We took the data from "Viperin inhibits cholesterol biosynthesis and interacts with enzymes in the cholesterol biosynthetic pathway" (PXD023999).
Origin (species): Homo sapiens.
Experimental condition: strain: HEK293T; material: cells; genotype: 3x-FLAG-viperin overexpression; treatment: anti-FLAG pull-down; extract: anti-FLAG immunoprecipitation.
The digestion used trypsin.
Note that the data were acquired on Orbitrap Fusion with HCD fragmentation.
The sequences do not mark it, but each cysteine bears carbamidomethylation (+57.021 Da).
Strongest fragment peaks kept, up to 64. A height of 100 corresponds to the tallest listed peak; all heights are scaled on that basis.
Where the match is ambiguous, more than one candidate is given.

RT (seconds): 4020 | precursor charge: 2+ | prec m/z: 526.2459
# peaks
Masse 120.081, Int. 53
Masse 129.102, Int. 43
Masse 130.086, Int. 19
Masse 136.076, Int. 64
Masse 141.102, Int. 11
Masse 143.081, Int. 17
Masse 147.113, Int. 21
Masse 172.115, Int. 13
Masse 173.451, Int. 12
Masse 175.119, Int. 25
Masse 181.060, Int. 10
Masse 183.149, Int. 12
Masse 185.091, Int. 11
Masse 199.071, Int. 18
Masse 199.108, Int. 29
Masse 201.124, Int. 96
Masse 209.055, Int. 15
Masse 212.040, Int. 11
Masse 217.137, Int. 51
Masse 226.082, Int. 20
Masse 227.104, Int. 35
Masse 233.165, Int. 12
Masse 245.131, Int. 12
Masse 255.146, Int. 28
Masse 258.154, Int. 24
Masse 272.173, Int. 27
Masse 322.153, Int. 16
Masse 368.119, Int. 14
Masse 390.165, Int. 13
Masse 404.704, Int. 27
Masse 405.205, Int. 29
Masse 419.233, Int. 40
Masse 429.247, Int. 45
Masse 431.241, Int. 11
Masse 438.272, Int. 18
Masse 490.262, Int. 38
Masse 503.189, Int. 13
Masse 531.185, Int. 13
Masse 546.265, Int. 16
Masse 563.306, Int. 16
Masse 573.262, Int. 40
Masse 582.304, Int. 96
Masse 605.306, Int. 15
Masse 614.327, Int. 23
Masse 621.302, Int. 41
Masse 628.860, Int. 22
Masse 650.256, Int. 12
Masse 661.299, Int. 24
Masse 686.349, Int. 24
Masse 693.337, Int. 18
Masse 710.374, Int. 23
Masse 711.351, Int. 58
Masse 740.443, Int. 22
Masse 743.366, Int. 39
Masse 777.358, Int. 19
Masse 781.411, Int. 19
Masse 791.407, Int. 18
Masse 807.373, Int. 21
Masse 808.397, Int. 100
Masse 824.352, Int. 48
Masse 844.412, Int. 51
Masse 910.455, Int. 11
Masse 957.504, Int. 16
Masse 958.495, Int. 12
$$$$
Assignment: ENPEYFPR
How sure: confident
Mods: none
Calculated monoisotopic mass: 1050.4771 Da
Share of listed intensity explained: 32%
Protein: Mitochondrial dynamics protein MIEF1 (MIEF1, Q9NQG6)
Measured neutral mass: 1050.477 Da
Order taken from the database: E1-N2
Fragment annotation: 175.12 y1, 272.17 y2, 419.23 y3, 582.30 y4, 711.35 y5, 808.40 y6, 404.70 y6^2, 255.15 y2-NH3, 693.34 y5-H2O, 226.08 b2-H2O, 390.17 int(PEY), 120.08 immonium F, 136.08 immonium Y